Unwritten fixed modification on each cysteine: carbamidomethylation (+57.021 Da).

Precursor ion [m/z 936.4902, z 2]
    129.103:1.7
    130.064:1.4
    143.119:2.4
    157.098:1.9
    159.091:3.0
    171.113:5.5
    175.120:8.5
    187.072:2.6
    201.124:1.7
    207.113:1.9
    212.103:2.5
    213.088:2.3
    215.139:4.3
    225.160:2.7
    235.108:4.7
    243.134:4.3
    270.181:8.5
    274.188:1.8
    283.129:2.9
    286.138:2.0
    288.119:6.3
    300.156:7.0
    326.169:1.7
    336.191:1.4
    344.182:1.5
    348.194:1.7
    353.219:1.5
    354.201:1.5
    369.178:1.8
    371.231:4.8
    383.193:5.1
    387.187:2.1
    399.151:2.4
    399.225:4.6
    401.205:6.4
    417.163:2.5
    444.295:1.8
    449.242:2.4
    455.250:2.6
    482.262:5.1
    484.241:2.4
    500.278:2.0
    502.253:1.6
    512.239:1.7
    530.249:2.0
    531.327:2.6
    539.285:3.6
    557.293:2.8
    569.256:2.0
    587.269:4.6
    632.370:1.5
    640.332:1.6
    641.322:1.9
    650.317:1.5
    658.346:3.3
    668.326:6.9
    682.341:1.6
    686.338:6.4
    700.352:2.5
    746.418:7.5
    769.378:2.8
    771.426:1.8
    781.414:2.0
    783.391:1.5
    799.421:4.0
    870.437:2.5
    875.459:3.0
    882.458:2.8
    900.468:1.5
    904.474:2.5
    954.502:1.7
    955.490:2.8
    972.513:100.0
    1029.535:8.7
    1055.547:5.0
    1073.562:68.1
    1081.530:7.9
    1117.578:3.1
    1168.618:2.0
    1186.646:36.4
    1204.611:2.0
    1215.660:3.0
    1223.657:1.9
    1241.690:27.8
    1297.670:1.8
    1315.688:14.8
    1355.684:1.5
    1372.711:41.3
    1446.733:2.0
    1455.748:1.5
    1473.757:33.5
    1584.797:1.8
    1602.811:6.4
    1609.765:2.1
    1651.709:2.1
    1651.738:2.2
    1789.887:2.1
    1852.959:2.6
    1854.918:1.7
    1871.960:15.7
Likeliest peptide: VGLETGEITPENTSGLVR
ID confidence: very high
Backbone bonds with an ion: 15 of 17 | From protein: General stress protein 69 (yhdN2, A0ABY3YVE6) | Protein positions: 85-102 | Protein's organism: Streptomyces rimosus | Order not fixed by the main ion series: V1-G2, G15-L16
Assignments:
972.513,y9
1073.562,y10
1372.711,y13
1186.646,y11
1473.757,y14
1315.688,y12
175.120,y1
270.181,b3
746.418,y7
300.156,int. GLE
668.326,b7-H2O
686.338,b7
401.205,int. GLET
1602.811,y15
288.119,int. ETG
171.113,int. GL
482.262,b5-H2O
1055.547,y10-H2O
371.231,a4
399.225,b4
243.134,int. LE
215.139,int. IT
799.421,b8
539.285,b6-H2O
658.346,y12++
875.459,y8
557.293,b6
955.490,y9-NH3
882.458,b9-H2O
187.072,int. GE
531.327,y5
417.163,int. ETGE
143.119,int. GL-CO
781.414,b8-H2O
500.278,b5
157.098,b2
771.426,a8
274.188,y2
444.295,y4
1297.670,y12-H2O
1584.797,y15-H2O
129.103,a2
954.502,y9-H2O
632.370,y6
1355.684,y13-NH3
344.182,int. LET
900.468,b9
1455.748,y14-H2O

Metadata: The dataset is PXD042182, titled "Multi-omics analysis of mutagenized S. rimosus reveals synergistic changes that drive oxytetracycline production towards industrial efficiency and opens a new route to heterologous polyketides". Species sampled: Streptomyces rimosus subsp. rimosus. Sample conditions: material: cells. Protease: trypsin. Spectra from Q Exactive HF. These are deconvoluted peaks, so an ion of higher charge, the precursor included, can appear at its 1+ m/z.